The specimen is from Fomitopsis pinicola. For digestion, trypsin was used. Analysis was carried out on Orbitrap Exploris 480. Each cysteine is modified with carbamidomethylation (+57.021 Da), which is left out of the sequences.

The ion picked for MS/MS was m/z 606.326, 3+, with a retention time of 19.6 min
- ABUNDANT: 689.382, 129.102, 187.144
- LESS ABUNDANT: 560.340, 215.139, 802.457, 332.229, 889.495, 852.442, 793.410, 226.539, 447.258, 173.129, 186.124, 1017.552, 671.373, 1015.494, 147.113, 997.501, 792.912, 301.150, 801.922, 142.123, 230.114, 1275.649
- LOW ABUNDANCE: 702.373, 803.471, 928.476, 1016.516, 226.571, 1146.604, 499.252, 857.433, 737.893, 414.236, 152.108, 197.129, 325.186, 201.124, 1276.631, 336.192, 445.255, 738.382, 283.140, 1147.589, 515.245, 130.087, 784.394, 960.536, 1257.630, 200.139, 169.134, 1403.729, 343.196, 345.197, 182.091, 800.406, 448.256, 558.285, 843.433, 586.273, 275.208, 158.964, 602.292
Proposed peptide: LTQAKEEGASIEIDGKK
Confidence: secure
Modifications: none; Formula: C77H133N21O29; Theoretical neutral mass: 1815.9578 Da; Explained intensity: 84%; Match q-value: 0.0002
Peaks accounted for:
* 147.113 = y1
* 275.208 = y2
* 332.229 = y3
* 447.258 = y4
* 560.340 = y5
* 689.382 = y6
* 345.197 = y6²⁺
* 802.457 = y7
* 889.495 = y8
* 445.255 = y8²⁺
* 960.536 = y9
* 1017.552 = y10
* 1146.604 = y11
* 1275.649 = y12
* 1403.729 = y13
* 702.373 = y13²⁺
* 737.893 = y14²⁺
* 801.922 = y15²⁺
* 852.442 = y16²⁺
* 215.139 = b2
* 343.196 = b3
* 414.236 = b4
* 671.373 = b6
* 336.192 = b6²⁺
* 800.406 = b7
* 857.433 = b8
* 928.476 = b9
* 1015.494 = b10
* 1257.630 = b12
* 129.102 = y1-H2O
* 130.087 = y1-NH3
* 792.912 = y15-H2O²⁺
* 793.410 = y15-NH3²⁺
* 843.433 = y16-H2O²⁺
* 197.129 = b2-H2O
* 325.186 = b3-H2O
* 997.501 = b10-H2O
* 499.252 = b10-H2O²⁺
* 187.144 = a2
* 173.129 = SI-CO internal
* 186.124 = GK internal
* 200.139 = AK internal
* 201.124 = SI internal
* 230.114 = TQ internal
* 283.140 = TQA-H2O internal
* 301.150 = TQA internal